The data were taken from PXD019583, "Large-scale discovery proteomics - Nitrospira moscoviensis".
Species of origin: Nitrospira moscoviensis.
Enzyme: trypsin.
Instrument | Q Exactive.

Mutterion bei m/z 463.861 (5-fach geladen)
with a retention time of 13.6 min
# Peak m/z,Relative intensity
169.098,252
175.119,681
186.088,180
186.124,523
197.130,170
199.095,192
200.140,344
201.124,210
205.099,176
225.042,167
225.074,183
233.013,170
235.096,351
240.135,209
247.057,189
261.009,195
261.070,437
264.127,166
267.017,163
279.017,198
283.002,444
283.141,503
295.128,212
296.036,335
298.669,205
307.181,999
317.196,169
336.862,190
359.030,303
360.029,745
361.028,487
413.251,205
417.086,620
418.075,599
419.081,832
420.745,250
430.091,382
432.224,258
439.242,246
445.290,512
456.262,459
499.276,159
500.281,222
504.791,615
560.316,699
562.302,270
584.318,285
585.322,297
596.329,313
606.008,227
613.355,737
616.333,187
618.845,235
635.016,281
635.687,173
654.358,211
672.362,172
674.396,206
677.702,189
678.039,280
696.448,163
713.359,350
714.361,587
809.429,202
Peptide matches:
- VGKQSPESRPGIAPANLPGAGRR (0.90)
Elemental formula: C98H167N35O30; Monoisotopic mass: 2314.2618 Da; Intensity explained: 37%; Bond coverage: 10 of 22; Protein: LysM domain-containing protein (NITMOv2_3366, A0A0K2GFM2); Position in protein: 142-164; Taxon: Nitrospira moscoviensis; Order not shown by the fragments: V1-K3, P6-G11, N16-L17, P18-R22
Peak assignments:
* 175.119 = y1
* 186.088 = internal GAG
* 240.135 = internal APA
* 283.141 = internal PAN
* 298.669 = y6-NH3 2+
* 307.181 = y6 2+
* 336.862 = y10 3+
* 413.251 = b4
* 420.745 = y8 2+
* 439.242 = internal PGAGR
* 456.262 = y9 2+
* 499.276 = y5-NH3
* 500.281 = b5
* 504.791 = y10 2+
* 562.302 = b11 2+
* 596.329 = y6-NH3
* 606.008 = y18 3+
* 613.355 = y6
* 618.845 = b12 2+
* 635.016 = y19 3+
* 654.358 = b13 2+
* 677.702 = y20 3+
* 678.039 = y20 3+ iso1
Probably co-isolated: QRLADELDAARK (3+, m/z 462.59): y4 445.290, y5 560.316, b5 584.318, b6 713.359